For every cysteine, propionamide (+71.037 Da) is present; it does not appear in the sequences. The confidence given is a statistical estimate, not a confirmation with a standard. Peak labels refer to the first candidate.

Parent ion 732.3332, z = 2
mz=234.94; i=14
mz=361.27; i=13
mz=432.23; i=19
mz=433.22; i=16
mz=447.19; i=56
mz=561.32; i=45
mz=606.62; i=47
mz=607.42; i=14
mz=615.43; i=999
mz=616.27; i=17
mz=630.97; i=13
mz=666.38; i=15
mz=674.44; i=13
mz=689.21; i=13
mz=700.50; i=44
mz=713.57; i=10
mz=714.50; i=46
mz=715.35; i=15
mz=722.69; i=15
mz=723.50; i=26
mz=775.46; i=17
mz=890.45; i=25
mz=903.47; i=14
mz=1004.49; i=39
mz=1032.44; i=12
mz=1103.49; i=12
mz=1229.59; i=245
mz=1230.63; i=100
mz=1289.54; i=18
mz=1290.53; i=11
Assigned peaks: {"561.32": "y4", "890.45": "y7 +DTI", "1229.59": "y10 +PQN", "615.43": "y10(2+)", "1032.44": "b9", "1103.49": "b10 +A", "1289.54": "b11 +W", "723.50": "prec-H2O(2+)", "1230.63": "y10 iso1", "1290.53": "b11 iso1"}
Interpretation: SM[Oxidation]PQNDTIEAWR - firm
Molecular formula: C61H94N18O22S
Monoisotopic mass: 1462.6511 Da
Precursor error: +0.5 ppm
Matched intensity: 77%
Observed mass: 1462.652 Da
Order not fixed by the main ion series: S1-M2, P3-N5, D6-I8

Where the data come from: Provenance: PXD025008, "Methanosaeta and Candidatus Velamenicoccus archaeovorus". Recorded for this sample: run type: fraction series; organism: Methanosaeta and Candidatus Velamenicoccus archaeovorus (enrichment culture); material: cells; medium: methanogenic medium with limonene as carbon source; extract: 10 000 S pellet (10kS cells); fraction: gel slice 02. The digesting enzyme was trypsin. Fragmentation: CID; instrument: LTQ Orbitrap Velos. Fragment masses are of low resolution, good to about 0.5 m/z.